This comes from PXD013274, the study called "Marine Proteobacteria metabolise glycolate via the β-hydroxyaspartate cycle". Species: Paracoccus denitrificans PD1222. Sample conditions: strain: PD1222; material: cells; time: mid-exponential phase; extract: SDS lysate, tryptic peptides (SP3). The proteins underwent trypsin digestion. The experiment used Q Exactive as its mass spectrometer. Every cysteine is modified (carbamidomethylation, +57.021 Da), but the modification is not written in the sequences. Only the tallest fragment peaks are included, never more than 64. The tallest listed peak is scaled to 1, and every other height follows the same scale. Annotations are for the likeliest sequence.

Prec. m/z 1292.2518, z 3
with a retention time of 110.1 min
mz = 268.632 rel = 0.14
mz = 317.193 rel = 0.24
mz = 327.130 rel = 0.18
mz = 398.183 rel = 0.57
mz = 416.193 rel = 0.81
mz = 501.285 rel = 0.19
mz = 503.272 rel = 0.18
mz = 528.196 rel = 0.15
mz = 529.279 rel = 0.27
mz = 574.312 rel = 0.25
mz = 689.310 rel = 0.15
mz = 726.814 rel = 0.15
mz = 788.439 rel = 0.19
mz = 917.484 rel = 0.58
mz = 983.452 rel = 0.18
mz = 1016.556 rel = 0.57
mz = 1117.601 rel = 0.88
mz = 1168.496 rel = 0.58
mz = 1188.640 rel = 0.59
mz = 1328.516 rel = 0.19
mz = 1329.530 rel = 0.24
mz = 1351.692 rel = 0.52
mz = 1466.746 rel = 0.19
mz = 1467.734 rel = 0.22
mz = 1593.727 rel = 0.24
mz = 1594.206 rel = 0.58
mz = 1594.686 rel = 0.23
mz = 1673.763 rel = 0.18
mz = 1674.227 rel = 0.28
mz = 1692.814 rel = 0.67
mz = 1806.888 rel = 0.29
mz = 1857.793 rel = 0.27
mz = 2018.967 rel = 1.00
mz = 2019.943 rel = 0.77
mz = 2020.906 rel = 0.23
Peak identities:
317.193 → y3
503.272 → y4
574.312 → y5
788.439 → y7
917.484 → y8
1016.556 → y9
1117.601 → y10
1188.640 → y11
1351.692 → y12
1466.746 → y13
1692.814 → y15
1806.888 → y16
2018.967 → y18
1593.727 → y29++
1673.763 → y30++
416.193 → b3
529.279 → b4
689.310 → b5
726.814 → b12++
1594.686 → b28++
398.183 → b3-H2O
501.285 → a4
327.130 → int. PDN
528.196 → int. PDGEE
Rank 1: WTQICPDGEEVHFAADPDNPEDYATVETLAWAAR - confident
PTMs: only the fixed ones; Precursor mass error: +3.1 ppm; Share of listed intensity explained: 72%; Protein's organism: Paracoccus denitrificans; Observed mass: 3873.734 Da; Residues whose order the peaks leave open: W1-Q3, P6-H12, F13-D16, P17-D18, P20-E21, A32-R34